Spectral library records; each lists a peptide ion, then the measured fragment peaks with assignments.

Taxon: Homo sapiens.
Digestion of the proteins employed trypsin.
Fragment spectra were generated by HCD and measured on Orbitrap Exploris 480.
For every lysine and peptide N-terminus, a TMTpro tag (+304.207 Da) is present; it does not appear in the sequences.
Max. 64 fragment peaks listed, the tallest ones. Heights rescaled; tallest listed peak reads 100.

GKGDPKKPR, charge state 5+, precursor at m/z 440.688
110.071;16
112.087;10 R-NH3 immonium
115.087;8
136.076;8
158.092;5 y1-NH3
175.119;29 y1
230.170;26
232.177;6
233.180;12
255.145;16 y2-NH3
272.172;19 y2
305.215;31 tag ion
388.288;25
411.614;11
411.948;100 y5³⁺
451.320;7
461.301;6
481.835;7
483.292;6
483.797;72 b4²⁺
511.076;8
536.849;23
537.350;42
538.855;32
539.357;35
539.859;51
553.852;6
580.322;7
617.417;8 y5²⁺
626.717;8
627.049;12
628.386;5
629.057;8
629.392;10
630.395;13
805.450;17
806.450;29
809.459;22
811.469;32
858.506;8
860.004;13
864.516;8
866.022;7
867.519;9
868.031;11
869.016;6
911.557;13
913.555;21
917.566;5
919.578;14
920.569;6
921.587;17
923.594;22
925.591;12
942.543;6
947.572;7
949.566;6 b4-NH3
951.572;5
999.488;7
1009.541;8
1011.536;7
1077.704;8
1078.709;9
1079.696;6
Est. probability: 0.99

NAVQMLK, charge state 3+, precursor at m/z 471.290
110.071;41
119.049;2
120.081;15
136.076;21
141.066;2
143.118;2
167.082;7
168.981;3
173.150;2
175.119;14
184.108;4
214.101;2
217.137;8
219.076;9
226.669;2
228.134;2 int. VQ
230.170;14
230.909;3
232.111;2
232.177;2
232.924;5
233.181;7
242.096;2
258.940;3
264.896;2
272.104;2
290.114;4
290.912;3
302.093;6
305.215;24 tag ion
323.225;5
326.150;2
348.257;3
352.129;2
353.114;3
376.252;8
388.288;7
391.263;2 a1
418.254;3
418.298;6
419.257;50 b1
423.727;4
436.255;9
450.317;4
451.320;70 y1
461.302;3
462.300;23 a2
482.283;2
489.293;5
490.294;100 b2
555.259;4
561.367;8 a3
564.314;3
564.404;25 y2
588.359;2
589.363;41 b3
689.428;3 a4
695.445;9 y3
709.388;4
717.422;19 b4
726.406;3
806.477;4 y4-NH3
823.504;2 y4
848.464;2 b5
Est. probability: 0.99